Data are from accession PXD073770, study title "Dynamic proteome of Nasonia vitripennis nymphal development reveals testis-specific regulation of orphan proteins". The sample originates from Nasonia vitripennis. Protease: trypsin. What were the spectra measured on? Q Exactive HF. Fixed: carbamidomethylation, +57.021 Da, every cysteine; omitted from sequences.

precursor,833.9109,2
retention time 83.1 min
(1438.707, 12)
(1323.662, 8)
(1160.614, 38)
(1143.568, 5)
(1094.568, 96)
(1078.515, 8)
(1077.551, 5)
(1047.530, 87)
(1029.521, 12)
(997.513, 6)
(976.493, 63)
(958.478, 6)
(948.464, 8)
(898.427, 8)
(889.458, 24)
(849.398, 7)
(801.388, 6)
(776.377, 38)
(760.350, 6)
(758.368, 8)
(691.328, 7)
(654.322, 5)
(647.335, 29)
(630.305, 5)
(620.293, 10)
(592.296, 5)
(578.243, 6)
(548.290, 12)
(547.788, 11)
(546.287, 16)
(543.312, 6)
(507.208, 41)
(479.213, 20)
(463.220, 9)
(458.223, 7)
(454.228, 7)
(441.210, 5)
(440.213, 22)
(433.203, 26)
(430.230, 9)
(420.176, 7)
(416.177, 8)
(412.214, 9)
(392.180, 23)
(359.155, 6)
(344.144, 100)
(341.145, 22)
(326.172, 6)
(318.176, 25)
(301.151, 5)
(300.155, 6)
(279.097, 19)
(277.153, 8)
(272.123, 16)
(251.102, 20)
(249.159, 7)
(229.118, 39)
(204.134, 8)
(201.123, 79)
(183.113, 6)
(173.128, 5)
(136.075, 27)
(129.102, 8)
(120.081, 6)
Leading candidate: DIDYLASIETLDNGK
ID confidence: 99%
Modifications: none; Chemical formula: C72H115N17O28; Theoretical neutral mass: 1665.8097 Da; Precursor mass error: -1.5 ppm; Bonds covered: 12 of 14; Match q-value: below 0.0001; From protein: Aldehyde dehydrogenase domain-containing protein (A0A7M7QWC3); Protein positions: 89-103; Protein's organism: Nasonia vitripennis; Precursor neutral mass: 1665.807 Da; Order not shown by the fragments: D1-I2, G14-K15
Peaks accounted for: {"y1-H2O": 129.102, "Imm-Y": 136.075, "a2": 201.123, "y2": 204.134, "b2": 229.118, "internal YL-CO": 249.159, "internal DY-CO": 251.102, "internal YL": 277.153, "internal DY": 279.097, "y3-NH3": 301.151, "y3": 318.176, "b3": 344.144, "internal IDY": 392.180, "y4-NH3": 416.177, "y4": 433.203, "internal DYLA": 463.220, "a4": 479.213, "b4": 507.208, "y5": 546.287, "a5": 592.296, "b5": 620.293, "y6-NH3": 630.305, "y6": 647.335, "b6": 691.328, "y7-H2O": 758.368, "b7-H2O": 760.350, "y7": 776.377, "y8": 889.458, "y9-H2O": 958.478, "y9": 976.493, "y10-H2O": 1029.521, "y10": 1047.530, "y11": 1160.614, "y13": 1438.707}